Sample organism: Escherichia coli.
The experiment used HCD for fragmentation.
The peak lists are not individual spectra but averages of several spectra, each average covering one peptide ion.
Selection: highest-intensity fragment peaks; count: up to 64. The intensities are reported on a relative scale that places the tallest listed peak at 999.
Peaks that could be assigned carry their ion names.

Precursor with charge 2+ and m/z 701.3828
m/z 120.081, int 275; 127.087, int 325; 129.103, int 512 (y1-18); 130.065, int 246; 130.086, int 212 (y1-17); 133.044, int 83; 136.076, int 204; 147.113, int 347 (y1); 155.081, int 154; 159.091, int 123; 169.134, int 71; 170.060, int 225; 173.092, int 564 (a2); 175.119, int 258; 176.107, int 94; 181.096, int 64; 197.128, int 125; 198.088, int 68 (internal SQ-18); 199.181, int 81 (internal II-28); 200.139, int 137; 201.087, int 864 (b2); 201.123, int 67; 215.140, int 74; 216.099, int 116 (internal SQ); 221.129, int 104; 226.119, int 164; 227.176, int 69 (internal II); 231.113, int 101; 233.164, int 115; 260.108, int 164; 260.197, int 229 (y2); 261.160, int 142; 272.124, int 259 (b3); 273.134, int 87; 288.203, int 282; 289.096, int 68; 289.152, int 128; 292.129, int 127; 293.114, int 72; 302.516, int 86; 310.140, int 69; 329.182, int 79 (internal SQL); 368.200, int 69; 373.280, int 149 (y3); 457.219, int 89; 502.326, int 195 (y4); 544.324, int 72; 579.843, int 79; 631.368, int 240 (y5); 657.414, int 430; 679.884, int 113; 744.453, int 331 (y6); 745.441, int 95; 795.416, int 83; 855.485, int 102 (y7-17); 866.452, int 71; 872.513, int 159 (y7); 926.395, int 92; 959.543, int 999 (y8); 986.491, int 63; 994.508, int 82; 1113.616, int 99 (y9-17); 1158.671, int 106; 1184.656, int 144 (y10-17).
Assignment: AEAK(+43.01)SQLEEIIK
Confidence in the match: 0.98
PTMs: carbamylation on K4 | Elemental formula: C60H104N16O22 | Calculated mass: 1400.7511 Da | Bond coverage: 10 of 11